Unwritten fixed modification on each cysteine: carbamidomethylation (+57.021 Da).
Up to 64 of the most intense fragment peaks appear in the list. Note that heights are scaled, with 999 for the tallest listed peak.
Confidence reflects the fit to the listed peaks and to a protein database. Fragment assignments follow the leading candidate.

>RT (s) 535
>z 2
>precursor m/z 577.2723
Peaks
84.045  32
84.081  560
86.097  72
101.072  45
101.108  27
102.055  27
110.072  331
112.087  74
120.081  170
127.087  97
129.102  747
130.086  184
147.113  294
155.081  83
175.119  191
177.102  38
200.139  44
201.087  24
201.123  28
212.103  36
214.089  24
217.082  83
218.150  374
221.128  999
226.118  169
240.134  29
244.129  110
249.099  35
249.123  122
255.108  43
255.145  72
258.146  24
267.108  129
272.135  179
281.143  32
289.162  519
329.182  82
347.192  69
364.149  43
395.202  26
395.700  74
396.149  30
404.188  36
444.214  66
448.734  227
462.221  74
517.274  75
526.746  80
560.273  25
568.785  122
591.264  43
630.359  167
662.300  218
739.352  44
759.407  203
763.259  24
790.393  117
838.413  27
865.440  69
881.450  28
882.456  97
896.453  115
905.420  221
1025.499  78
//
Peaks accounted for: 84.045 imm. E-18, 84.081 imm. K-17, 101.108 imm. K, 102.055 imm. E, 120.081 imm. F, 129.102 y1-18, 130.086 y1-17, 147.113 y1, 200.139 y2-18, 201.123 y2-17, 218.150 y2, 221.128 a2, 249.123 b2, 329.182 y3-18, 347.192 y3, 364.149 b3, 395.700 y7^2, 444.214 y4-18, 462.221 y4, 526.746 y9^2, 591.264 y5, 662.300 y6, 790.393 y7, 905.420 y8
Top hit: TFDKAEDEAK
Probability correct: 99%
Elemental formula: C49H76N12O20 | Error: +0.1 ppm | Bonds covered: 9 of 9 | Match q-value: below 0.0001 | Source protein: Chaperone protein ClpB (clpB, A0A7Y4IJ11) | Taxon: Myxococcus xanthus | Precursor neutral mass: 1152.530 Da

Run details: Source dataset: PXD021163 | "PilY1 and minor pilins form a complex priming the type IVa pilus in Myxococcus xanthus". Taxonomy: Myxococcus xanthus DK 1622. Recorded for this sample: strain: DK1622 derivative. The digesting enzyme was trypsin. Acquired on Q Exactive.